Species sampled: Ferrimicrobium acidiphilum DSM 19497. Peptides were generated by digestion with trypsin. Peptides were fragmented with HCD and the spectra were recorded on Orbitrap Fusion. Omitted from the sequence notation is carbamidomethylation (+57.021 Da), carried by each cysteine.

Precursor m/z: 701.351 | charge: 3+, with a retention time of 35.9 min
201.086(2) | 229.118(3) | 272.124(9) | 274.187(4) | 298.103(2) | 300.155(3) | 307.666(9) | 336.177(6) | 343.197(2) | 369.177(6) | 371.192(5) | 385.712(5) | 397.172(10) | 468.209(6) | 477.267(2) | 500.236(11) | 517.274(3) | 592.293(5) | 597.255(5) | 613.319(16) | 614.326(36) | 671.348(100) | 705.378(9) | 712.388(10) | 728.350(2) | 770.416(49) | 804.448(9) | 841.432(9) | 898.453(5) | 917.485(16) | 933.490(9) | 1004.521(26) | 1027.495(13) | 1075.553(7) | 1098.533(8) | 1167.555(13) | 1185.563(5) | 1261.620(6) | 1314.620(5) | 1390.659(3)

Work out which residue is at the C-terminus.
R, arginine.

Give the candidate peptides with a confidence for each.
AAEVEIVEGEASFVGPNEVR, 99%

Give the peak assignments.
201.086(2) internal-AE | 229.118(3) internal-EV | 272.124(9) b3 | 274.187(4) y2 | 298.103(2) none | 300.155(3) internal-AEV | 307.666(9) y5++ | 336.177(6) y6++ | 343.197(2) a4 | 369.177(6) none | 371.192(5) b4 | 385.712(5) y7++ | 397.172(10) none | 468.209(6) none | 477.267(2) none | 500.236(11) b5 | 517.274(3) y4 | 592.293(5) none | 597.255(5) none | 613.319(16) b6 | 614.326(36) y5 | 671.348(100) y6 | 705.378(9) none | 712.388(10) b7 | 728.350(2) none | 770.416(49) y7 | 804.448(9) none | 841.432(9) b8 | 898.453(5) b9 | 917.485(16) y8 | 933.490(9) none | 1004.521(26) y9 | 1027.495(13) b10 | 1075.553(7) y10 | 1098.533(8) b11 | 1167.555(13) b12-H2O | 1185.563(5) b12 | 1261.620(6) y12 | 1314.620(5) b13-H2O | 1390.659(3) y13

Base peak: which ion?
Ion: y6. m/z: 671.348. Corresponds to the last 6 residues (GPNEVR), charge 1+.